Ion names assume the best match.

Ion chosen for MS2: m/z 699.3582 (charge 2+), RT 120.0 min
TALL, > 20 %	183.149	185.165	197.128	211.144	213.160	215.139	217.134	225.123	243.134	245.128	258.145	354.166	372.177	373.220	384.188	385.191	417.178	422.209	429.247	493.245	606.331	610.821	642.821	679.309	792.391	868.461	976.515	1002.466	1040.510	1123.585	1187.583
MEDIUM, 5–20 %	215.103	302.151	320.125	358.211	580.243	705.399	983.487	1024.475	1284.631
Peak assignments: 183.15 (a2) | 185.17 (internal-VI-CO) | 211.14 (b2) | 213.16 (internal-VI) | 217.13 (internal-PF-CO) | 245.13 (internal-PF) | 258.15 (y2-NH3) | 302.15 (internal-PFG) | 320.13 (internal-FGD) | 358.21 (b3) | 417.18 (internal-PFGD) | 422.21 (y3) | 429.25 (y4-CH4SO) | 493.25 (y4) | 580.24 (internal-PFGDY) | 606.33 (y5) | 610.82 (y11-CH4SO++) | 642.82 (y11++) | 679.31 (internal-PFGDYV) | 705.40 (y6) | 792.39 (b7) | 868.46 (y7) | 976.52 (b9) | 983.49 (y8) | 1040.51 (y9) | 1123.59 (y10-CH4SO) | 1187.58 (y10) | 1284.63 (y11)
ID: IPFGDYVIAM[Oxidation]QK
Chance of being right: 0.99
Modified residues: oxidation on M10
Molecular formula: C65H100N14O18S
Mass error: -3.0 ppm
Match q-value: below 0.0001
Source protein: Oxidoreductase, FAD-binding (CT0565, Q8KEW7)
Protein's organism: Chlorobaculum tepidum
Precursor neutral mass: 1396.702 Da
Order taken from the database: M10-K12

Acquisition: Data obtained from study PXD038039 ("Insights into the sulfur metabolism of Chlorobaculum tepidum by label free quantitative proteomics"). Taxonomy: Chlorobaculum tepidum TLS. Experimental condition: material: whole cell lysate; time: 40 hours post incubation. Proteins were proteolysed with trypsin. Ions fragmented via HCD.